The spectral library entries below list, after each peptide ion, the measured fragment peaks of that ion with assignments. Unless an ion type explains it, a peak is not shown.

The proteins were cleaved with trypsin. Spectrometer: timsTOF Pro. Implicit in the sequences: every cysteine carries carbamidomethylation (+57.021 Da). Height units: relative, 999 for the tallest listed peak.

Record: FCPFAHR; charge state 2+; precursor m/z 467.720
787.3648/68 y6
627.3356/999 y5
610.3101/54 y5-NH3
530.2786/227 y4
513.2603/29 y4-NH3
453.2198/38 int. PFAH
383.2136/98 y3
356.1714/53 int. FAH
312.1765/45 y2
295.1477/109 y2-NH3
280.1114/31 a2
Confidence in the match: 0.99